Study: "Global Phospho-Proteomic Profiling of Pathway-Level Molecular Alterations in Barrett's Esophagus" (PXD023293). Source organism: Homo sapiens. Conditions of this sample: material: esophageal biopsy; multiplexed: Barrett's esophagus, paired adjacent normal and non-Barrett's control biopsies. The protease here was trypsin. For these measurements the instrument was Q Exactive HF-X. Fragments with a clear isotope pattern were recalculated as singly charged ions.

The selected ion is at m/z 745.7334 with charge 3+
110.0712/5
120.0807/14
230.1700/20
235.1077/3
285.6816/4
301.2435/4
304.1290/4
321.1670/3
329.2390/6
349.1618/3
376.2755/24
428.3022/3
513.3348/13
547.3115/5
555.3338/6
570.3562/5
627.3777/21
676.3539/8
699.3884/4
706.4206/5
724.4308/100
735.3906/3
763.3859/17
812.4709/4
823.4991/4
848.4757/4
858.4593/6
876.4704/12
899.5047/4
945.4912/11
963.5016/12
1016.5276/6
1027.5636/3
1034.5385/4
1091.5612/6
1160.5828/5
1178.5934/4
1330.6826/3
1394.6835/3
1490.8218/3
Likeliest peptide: [+229.1629]-GLM[+15.9949]ESISAGSFSVPGGHK[+229.1629] [secure]
Chemical formula: C92[13C]8H161N23[15N]2O30S
Monoisotopic mass: 2234.1771 Da
Explained intensity: 90%
Backbone bonds with an ion: 14 of 17
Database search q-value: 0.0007
Protein: Guanylate-binding protein 6 (GBP6, Q6ZN66)
Protein positions: 416-433
Organism: Homo sapiens
Annotated peaks:
y5 724.43
y1 376.28
y4 627.38
whole tag 230.17
b5 763.39
Imm-F 120.08
y2 513.33
b7 963.50
b6 876.47
b7-H2O 945.49
b4 676.35
b9 1091.56
b6-H2O 858.46
b8-H2O 1016.53
Imm-H 110.07
y3 570.36
b3 547.31
b10-H2O 1160.58
a6 848.48
b8 1034.54
b5-CH4SO 699.39
y6 823.50
y3^2 285.68
b10 1178.59
b6-CH4SO 812.47
b7-CH4SO 899.50
b9-CH4SO 1027.56
b12-H2O 1394.68
internal-PGGH 349.16
a5 735.39
internal-SF 235.11